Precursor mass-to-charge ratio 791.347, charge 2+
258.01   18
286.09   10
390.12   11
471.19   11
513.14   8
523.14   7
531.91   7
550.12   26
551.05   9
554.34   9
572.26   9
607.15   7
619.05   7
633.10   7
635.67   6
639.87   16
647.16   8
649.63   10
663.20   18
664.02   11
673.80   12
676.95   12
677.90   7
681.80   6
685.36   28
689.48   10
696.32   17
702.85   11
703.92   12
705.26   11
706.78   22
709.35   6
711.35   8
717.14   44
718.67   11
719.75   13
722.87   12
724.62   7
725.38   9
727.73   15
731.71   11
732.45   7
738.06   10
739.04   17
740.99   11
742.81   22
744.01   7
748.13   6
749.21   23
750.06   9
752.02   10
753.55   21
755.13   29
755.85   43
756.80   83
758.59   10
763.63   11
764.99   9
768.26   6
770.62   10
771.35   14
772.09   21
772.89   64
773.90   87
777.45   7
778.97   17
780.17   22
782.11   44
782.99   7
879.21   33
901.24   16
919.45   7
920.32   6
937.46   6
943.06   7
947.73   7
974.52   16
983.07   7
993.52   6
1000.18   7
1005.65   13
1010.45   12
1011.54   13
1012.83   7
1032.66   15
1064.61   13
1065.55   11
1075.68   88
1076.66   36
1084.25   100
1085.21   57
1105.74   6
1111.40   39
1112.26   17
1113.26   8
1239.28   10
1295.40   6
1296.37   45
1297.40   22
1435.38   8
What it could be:
- (cam)-DIGQTMSEIC(cam)NEK: 0.90
Elemental formula: C62H104N18O26S2
Theoretical neutral mass: 1580.6811 Da
Share of listed intensity explained: 21%
Order not fixed by the main ion series: G3-Q4, S7-E8, N11-E12
Identified fragments:
258.01: a2 or y2-H2O
286.09: b2
390.12: y3
471.19: b4
550.12: y4
551.05: y4 13C
572.26: b5
663.20: y5
705.26: y12²⁺
782.11: p-H2O²⁺
879.21: y7
901.24: b8-H2O
919.45: b8
1010.45: y8
1111.40: y9
1112.26: y9 13C
1296.37: y11
1297.40: y11 13C
1435.38: b12

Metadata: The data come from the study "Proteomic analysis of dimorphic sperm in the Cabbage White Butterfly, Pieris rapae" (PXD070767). Biological source: Pieris rapae rapae. Sample conditions: health: wild-caught adult male. Protease used: trypsin. Instrument: Orbitrap Fusion Lumos, CID. Fragment m/z values are accurate only to about 0.5.